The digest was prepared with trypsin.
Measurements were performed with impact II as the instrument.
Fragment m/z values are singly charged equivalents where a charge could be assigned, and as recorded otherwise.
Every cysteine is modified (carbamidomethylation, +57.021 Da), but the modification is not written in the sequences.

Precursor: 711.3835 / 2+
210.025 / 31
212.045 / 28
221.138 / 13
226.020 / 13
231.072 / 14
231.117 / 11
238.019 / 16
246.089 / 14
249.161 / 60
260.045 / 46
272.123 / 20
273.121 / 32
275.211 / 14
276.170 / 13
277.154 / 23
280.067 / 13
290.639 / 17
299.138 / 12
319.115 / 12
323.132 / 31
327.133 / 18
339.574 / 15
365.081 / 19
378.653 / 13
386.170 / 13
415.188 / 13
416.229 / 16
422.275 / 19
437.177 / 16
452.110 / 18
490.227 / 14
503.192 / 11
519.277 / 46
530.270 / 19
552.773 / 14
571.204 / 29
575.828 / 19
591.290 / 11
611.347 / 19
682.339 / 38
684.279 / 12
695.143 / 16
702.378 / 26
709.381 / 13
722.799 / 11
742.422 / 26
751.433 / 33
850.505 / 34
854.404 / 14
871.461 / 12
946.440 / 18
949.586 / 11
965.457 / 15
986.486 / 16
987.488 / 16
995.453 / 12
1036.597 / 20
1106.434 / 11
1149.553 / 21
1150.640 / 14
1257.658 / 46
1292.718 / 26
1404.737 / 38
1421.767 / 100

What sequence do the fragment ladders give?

A precursor at m/z 711.3835 with charge 2+ means a neutral mass of 1420.752 Da.

y series, read from the C-terminus, starting from water plus a proton (19.018):
y2 275.211: +256.193 = possibly K + K
y3 422.275: +147.064 = F
y? 751.433: +329.158 = a gap, left open
y? 850.505: +99.072 = V
y? 949.586: +99.081 = V
y? 1292.718: +343.132 = a gap, left open
Interval from the last y ion to the full peptide (MH+): 129.04 = E

With a proton (1.007) as the starting point, the b ladder from the N-terminus reads:
b? 272.123: +271.116 = perhaps D + R (order unknown)
b? 386.170: +114.047 = N

Between the cleavages of b 272.123 and y 1292.718, by the precursor mass: 142.07 = possibly A + A
Between the cleavages of b 386.170 and y 949.586, by the precursor mass: 87.01 = S

Result: E(142.07 Da)NSVV(329.158 Da)F(256.193 Da), incomplete where a mass is shown.

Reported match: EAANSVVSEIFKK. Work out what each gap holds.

142.07 Da is AA, whose residues add up to 142.074.
329.158 Da is SEI, whose residues add up to 329.159.
256.193 Da is KK, whose residues add up to 256.190.
Peptide mass: 1420.756 Da (calculated).

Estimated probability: 0.99
Annotated peaks: b3 (272.123), int ANS (273.121), y2 (275.211), b4 (386.170), y3 (422.275), y10^2 (575.828), y11^2 (611.347), precursor-H2O^2 (702.378), y6 (751.433), y7 (850.505), y8 (949.586), y9 (1036.597), y10 (1150.640), b12-H2O (1257.658), y12 (1292.718), precursor (1421.767)